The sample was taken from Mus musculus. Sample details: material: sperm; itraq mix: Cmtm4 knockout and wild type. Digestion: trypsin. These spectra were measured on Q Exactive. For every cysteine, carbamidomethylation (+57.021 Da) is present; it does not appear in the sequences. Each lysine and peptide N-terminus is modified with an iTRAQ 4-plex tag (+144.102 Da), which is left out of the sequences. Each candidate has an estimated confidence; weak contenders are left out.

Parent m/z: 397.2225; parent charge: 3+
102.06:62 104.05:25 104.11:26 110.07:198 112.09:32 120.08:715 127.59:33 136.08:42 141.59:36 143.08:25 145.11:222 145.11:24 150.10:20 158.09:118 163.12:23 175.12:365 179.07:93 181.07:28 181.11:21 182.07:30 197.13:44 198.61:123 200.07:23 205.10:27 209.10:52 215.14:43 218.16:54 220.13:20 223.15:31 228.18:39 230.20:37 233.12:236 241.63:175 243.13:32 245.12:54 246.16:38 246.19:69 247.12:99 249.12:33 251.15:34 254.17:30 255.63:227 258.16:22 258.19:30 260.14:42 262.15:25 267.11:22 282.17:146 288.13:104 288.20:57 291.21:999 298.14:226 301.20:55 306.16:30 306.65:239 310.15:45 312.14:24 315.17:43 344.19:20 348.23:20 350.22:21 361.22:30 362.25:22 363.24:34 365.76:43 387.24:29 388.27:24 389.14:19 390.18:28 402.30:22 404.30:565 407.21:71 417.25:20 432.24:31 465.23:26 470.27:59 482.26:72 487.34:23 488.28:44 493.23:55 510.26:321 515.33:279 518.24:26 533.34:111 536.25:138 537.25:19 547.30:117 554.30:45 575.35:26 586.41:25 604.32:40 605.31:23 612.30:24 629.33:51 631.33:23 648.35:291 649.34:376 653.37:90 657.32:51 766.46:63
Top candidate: HNNFEIK
Probability: 99%
Other candidates: none
Modifications: only the fixed ones
Precursor error: -3.2 ppm
Matched intensity: 48%
Bond coverage: 6 of 6
Protein: Phospholipase B1, membrane-associated (Plb1, Q3TTY0)
Residues: 686-692
Organism: Mus musculus
Neutral mass: 1188.646 Da
Residues whose order the peaks leave open: none
Annotated peaks:
- 102.06: E immonium
- 110.07: H immonium
- 120.08: F immonium
- 141.59: b1++
- 145.11: tag ion
- 198.61: b2++
- 215.14: int. EI-CO
- 243.13: int. EI
- 247.12: b3-NH3++
- 254.17: a1
- 255.63: b3++
- 282.17: b1
- 291.21: y1
- 404.30: y2
- 482.26: a3
- 493.23: b3-NH3
- 510.26: b3
- 515.33: y3-H2O
- 533.34: y3
- 629.33: a4
- 657.32: b4